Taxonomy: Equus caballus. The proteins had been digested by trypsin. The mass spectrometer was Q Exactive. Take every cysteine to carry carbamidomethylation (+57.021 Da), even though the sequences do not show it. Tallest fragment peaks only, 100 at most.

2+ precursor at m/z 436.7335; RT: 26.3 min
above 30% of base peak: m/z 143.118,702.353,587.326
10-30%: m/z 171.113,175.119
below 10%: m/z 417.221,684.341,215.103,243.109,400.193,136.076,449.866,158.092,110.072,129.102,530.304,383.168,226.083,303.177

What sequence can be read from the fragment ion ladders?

The 2+ precursor ion, m/z 436.7335, has neutral mass 871.452 Da.

The y ions, taken from the C-terminus, build up from water plus a proton (19.018):
y1 175.119: +156.101 = R
y2 303.177: +128.058 = Q
y3 417.221: +114.044 = N
y4 530.304: +113.083 = L/I
y5 587.326: +57.022 = G
y6 702.353: +115.027 = D
Going from the last y ion to the whole peptide (MH+): 170.11 = a gap that could be A + V, or G + L/I

These singly charged ions give only part of the sequence: <170.11>DGLNQR. Leu and Ile weigh the same, so both are written L.

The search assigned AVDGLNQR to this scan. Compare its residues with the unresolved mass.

The gap of 170.11 is AV, calculated 170.106.
Calculated mass 871.451 Da; observed 871.452 Da.

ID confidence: 0.99
Peak assignments:
| m/z | ion |
|---|---|
| 143.118 | a2 |
| 158.092 | y1-NH3 |
| 171.113 | b2 |
| 175.119 | y1 |
| 215.103 | internal VD |
| 243.109 | internal NQ |
| 303.177 | y2 |
| 400.193 | y3-NH3 |
| 417.221 | y3 |
| 530.304 | y4 |
| 587.326 | y5 |
| 684.341 | y6-H2O |
| 702.353 | y6 |